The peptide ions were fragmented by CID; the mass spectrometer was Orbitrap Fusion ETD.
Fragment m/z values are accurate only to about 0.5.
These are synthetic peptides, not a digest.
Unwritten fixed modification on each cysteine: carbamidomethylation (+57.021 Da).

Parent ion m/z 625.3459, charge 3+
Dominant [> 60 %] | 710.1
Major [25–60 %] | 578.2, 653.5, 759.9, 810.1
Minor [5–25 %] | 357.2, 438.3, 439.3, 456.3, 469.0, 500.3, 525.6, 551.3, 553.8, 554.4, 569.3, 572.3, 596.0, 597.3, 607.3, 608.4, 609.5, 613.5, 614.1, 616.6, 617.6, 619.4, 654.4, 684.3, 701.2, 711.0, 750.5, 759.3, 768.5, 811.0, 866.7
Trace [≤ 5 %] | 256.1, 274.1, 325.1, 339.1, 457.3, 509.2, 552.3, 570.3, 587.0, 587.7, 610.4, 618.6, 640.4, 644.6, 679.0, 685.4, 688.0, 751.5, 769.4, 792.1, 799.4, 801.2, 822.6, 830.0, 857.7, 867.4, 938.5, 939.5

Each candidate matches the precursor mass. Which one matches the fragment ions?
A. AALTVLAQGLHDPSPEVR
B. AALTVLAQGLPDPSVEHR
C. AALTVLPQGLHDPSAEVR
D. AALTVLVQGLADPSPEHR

Candidate A, AALTVLAQGLHDPSPEVR. b and y ions matched to peaks: 25 for A, 16 for B, 14 for C and 9 for D.

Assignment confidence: secure, 99%
Assignments: 274.1 = y2, 357.2 = b4, 438.3 = b5-H2O, 439.3 = b5-H2O iso1, 456.3 = b5, 457.3 = b5 iso1, 469.0 = y8^2, 500.3 = y4, 551.3 = b6-H2O, 552.3 = b6-H2O iso1, 553.8 = y10^2, 569.3 = b6, 578.2 = y16^3, 617.6 = y11^2, 619.4 = precursor-H2O^3, 640.4 = b7, 653.5 = y12^2, 684.3 = y6, 685.4 = y6 iso1, 688.0 = b14^2, 710.1 = y13^2, 759.3 = y14^2, 768.5 = b8, 769.4 = b8 iso1, 799.4 = y7, 810.1 = y15^2, 866.7 = y16^2, 938.5 = b10, 939.5 = b10 iso1